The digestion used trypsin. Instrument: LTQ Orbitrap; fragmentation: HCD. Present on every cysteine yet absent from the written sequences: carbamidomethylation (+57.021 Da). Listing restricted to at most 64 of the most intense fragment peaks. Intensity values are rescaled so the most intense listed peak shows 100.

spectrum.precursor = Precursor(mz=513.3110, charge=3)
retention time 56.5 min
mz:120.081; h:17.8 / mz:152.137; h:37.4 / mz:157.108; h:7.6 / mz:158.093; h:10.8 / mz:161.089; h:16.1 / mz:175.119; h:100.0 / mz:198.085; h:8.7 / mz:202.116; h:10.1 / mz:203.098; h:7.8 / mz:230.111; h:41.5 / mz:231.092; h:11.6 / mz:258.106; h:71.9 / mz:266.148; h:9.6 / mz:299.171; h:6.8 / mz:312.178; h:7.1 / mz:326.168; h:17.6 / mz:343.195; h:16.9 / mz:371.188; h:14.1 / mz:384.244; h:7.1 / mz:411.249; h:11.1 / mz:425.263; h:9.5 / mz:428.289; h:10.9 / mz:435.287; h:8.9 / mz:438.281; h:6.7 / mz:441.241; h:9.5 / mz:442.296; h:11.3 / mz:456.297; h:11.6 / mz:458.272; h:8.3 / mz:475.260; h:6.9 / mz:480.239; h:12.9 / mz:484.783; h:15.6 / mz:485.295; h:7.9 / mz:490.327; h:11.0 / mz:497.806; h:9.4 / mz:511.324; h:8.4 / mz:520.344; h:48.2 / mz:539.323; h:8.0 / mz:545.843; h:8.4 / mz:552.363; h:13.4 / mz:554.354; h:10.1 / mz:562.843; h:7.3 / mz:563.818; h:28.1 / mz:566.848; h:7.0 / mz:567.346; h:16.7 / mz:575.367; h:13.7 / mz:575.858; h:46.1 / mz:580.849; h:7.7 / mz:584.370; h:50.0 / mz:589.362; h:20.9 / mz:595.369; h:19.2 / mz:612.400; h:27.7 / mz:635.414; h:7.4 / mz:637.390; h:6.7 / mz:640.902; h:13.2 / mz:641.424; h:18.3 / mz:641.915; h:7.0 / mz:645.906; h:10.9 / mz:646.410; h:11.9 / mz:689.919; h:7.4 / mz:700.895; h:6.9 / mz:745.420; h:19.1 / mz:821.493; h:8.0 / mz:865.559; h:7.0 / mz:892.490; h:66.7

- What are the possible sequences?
  1. (+28.03)-DNIQGITK(+28.03)PAIRR: probable

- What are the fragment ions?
  175.119 y1
612.400 y5
435.287 y7++
520.344 y9++
584.370 y10++
640.902 y11++
258.106 b2
371.188 b3
157.108 y1-H2O
158.093 y1-NH3
595.369 y5-NH3
575.367 y10-H2O++
575.858 y10-NH3++
230.111 a2
343.195 a3
299.171 int(IQG)
428.289 int(GITK(+28.03))
438.281 int(PAIR)